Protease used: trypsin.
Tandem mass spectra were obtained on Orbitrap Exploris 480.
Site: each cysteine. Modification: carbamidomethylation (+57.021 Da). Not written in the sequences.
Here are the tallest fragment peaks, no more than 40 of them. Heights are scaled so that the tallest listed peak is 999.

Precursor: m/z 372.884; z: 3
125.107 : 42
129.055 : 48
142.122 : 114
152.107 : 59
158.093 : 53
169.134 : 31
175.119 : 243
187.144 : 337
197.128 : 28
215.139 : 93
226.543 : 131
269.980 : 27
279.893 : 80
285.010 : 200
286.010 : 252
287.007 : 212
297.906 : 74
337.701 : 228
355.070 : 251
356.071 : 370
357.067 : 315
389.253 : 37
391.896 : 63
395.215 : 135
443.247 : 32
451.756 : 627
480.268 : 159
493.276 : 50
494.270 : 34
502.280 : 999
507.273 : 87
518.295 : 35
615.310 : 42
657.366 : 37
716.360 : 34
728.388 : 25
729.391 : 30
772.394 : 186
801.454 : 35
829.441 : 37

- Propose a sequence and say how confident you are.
  LTIDRETIR - 99%

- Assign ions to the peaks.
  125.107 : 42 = unknown
129.055 : 48 = unknown
142.122 : 114 = unknown
152.107 : 59 = unknown
158.093 : 53 = y1-NH3
169.134 : 31 = unknown
175.119 : 243 = y1
187.144 : 337 = a2
197.128 : 28 = b2-H2O
215.139 : 93 = b2
226.543 : 131 = unknown
269.980 : 27 = unknown
279.893 : 80 = unknown
285.010 : 200 = unknown
286.010 : 252 = unknown
287.007 : 212 = unknown
297.906 : 74 = unknown
337.701 : 228 = y5++
355.070 : 251 = unknown
356.071 : 370 = unknown
357.067 : 315 = unknown
389.253 : 37 = y3
391.896 : 63 = unknown
395.215 : 135 = y6++
443.247 : 32 = b4
451.756 : 627 = y7++
480.268 : 159 = unknown
493.276 : 50 = y8-H2O++
494.270 : 34 = unknown
502.280 : 999 = y8++
507.273 : 87 = unknown
518.295 : 35 = y4
615.310 : 42 = unknown
657.366 : 37 = y5-NH3
716.360 : 34 = unknown
728.388 : 25 = b6
729.391 : 30 = unknown
772.394 : 186 = y6-NH3
801.454 : 35 = unknown
829.441 : 37 = b7

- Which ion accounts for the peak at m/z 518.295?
  What appears at m/z 518.295 is y4, namely the last 4 residues (ETIR), charge 1+.

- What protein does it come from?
  Plasma membrane ATPase (DAEQUDRAFT_813697, A0A165MXM0, Daedalea quercina), residues 396 to 404 (not unique: other genes encoding it, 3).

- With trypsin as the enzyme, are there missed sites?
  1 (after R5).